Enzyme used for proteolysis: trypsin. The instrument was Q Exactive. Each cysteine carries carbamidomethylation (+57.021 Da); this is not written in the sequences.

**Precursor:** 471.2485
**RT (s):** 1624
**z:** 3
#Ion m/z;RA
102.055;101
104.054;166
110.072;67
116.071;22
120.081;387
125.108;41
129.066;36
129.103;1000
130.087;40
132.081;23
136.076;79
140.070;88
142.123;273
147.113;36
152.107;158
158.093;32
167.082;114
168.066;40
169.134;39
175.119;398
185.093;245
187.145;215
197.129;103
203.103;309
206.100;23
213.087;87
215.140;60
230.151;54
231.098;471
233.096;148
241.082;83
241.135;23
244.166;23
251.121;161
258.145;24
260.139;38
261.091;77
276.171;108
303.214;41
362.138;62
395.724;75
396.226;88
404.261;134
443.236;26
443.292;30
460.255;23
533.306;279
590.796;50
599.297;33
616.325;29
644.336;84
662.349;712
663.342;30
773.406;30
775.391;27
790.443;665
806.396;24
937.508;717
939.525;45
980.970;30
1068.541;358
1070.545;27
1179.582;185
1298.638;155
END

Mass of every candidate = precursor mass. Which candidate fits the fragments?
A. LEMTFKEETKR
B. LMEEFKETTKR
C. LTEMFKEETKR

The answer is LTEMFKEETKR, option C. Matched fragment ions of the b and y series: 9 for A, 4 for B and 12 for C.

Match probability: 99%
Ions assigned: [(937.508, "y7"), (662.349, "y5"), (790.443, "y6"), (231.098, "internal TE"), (175.119, "y1"), (120.081, "Imm-F"), (1068.541, "y8"), (203.103, "internal TE-CO"), (533.306, "y4"), (187.145, "a2"), (1179.582, "y9-H2O"), (104.054, "Imm-M"), (1298.638, "y10"), (233.096, "internal EM-CO"), (404.261, "y3"), (276.171, "internal FK"), (197.129, "b2-H2O"), (102.055, "Imm-E"), (213.087, "internal TE-H2O"), (644.336, "y5-H2O"), (261.091, "internal EM"), (395.724, "y6++"), (362.138, "internal TEM"), (215.140, "b2"), (230.151, "internal TK"), (590.796, "y9-NH3++"), (303.214, "y2"), (599.297, "y9++"), (158.093, "y1-NH3"), (773.406, "y6-NH3"), (258.145, "internal KE"), (460.255, "y7-H2O++")]